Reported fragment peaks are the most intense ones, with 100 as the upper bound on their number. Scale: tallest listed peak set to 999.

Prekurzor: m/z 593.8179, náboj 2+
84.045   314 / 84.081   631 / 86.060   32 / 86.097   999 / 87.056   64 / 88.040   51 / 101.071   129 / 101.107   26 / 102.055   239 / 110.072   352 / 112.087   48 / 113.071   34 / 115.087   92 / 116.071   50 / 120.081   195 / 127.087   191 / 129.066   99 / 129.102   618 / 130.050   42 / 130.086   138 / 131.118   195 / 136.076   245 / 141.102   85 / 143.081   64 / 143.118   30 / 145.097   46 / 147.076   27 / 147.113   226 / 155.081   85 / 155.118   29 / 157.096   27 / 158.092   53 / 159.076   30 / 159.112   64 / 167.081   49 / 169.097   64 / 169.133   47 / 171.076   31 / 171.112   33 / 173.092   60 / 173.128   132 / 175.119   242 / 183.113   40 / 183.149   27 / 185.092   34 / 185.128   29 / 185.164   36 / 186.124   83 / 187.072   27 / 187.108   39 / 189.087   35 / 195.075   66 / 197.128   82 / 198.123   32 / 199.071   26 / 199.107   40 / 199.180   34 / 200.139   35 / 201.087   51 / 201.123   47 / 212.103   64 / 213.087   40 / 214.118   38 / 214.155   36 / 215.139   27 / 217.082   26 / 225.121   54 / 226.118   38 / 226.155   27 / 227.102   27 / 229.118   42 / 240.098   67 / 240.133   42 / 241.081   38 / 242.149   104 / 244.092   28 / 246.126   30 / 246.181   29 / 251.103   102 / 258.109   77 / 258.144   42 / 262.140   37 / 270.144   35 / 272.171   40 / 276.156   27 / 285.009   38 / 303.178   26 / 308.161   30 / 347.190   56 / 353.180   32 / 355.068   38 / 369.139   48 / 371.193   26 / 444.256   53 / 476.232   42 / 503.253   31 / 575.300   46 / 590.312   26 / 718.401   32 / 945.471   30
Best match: LQEQIVEAEK
Est. probability: 99%
Modifications: none
Formula: C51H87N13O19
Mass error: -2.4 ppm
Precursor neutral mass: 1185.621 Da
Matched peaks: 84.045: imm. E-H2O, 84.081: imm. K-NH3, 86.097: imm. L/I, 101.071: imm. Q, 101.107: imm. K, 102.055: imm. E, 129.102: y1-H2O, 130.086: y1-NH3, 147.113: y1, 214.155: a2, 225.121: b2-NH3, 242.149: b2, 258.144: y2-H2O, 276.156: y2, 347.190: y3, 353.180: b3-H2O, 371.193: b3, 476.232: y4, 575.300: y5, 945.471: y8

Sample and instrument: Digest: trypsin. The data were collected using HCD fragmentation.